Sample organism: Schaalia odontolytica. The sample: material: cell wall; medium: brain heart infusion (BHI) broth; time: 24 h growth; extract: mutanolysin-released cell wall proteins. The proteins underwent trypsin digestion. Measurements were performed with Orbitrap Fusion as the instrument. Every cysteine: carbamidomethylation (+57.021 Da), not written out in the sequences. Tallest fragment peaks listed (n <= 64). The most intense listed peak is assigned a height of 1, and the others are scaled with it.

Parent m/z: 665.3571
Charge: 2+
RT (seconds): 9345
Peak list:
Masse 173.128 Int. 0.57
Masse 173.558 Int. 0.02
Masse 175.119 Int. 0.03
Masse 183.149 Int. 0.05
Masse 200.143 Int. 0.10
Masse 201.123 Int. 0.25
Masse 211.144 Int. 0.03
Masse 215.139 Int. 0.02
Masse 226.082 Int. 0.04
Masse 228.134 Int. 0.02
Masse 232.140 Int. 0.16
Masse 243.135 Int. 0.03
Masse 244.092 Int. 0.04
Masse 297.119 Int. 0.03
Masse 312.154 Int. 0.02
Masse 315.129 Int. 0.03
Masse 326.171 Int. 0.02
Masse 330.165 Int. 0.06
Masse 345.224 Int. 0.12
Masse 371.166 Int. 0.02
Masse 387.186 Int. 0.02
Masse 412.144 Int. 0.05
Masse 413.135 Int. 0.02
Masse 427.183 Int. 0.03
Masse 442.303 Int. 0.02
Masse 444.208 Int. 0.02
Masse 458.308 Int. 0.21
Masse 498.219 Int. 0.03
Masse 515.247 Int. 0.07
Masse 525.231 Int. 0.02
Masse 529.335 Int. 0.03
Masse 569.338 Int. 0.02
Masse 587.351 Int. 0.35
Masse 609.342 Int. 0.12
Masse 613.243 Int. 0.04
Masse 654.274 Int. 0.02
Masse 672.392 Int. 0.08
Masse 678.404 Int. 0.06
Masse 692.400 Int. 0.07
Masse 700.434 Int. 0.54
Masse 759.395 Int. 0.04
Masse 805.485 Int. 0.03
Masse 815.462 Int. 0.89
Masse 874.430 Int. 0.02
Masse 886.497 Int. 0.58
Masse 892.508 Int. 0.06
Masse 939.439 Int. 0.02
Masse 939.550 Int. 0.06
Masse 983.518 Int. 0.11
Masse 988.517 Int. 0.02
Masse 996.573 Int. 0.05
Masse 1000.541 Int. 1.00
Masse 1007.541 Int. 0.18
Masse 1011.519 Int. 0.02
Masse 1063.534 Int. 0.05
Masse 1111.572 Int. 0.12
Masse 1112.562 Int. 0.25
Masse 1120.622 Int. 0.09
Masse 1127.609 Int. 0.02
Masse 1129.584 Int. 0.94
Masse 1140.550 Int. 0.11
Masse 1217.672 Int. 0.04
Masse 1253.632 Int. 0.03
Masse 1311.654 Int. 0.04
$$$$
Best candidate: SLENADLELLGR, probability 99%
Modified residues: none
Calculated mass: 1328.6936 Da
Precursor mass error: +4.5 ppm
Intensity explained: 80%
Bonds covered: 10 of 11
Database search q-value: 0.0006
Observed mass: 1328.700 Da
Stretches of unproven order: S1-L2
Peak labels: 175.119 -> y(1), 232.140 -> y(2), 345.224 -> y(3), 458.308 -> y(4), 587.351 -> y(5), 700.434 -> y(6), 815.462 -> y(7), 886.497 -> y(8), 1000.541 -> y(9), 1129.584 -> y(10), 201.123 -> b(2), 330.165 -> b(3), 444.208 -> b(4), 515.247 -> b(5), 569.338 -> y(5)-H2O, 983.518 -> y(9)-NH3, 1111.572 -> y(10)-H2O, 1112.562 -> y(10)-NH3, 312.154 -> b(3)-H2O, 427.183 -> b(4)-NH3, 498.219 -> b(5)-NH3, 613.243 -> b(6)-NH3, 173.128 -> a(2), 215.139 -> int(LE-CO), 226.082 -> int(EN-H2O), 243.135 -> int(LE), 244.092 -> int(EN), 297.119 -> int(ENA-H2O), 315.129 -> int(ENA)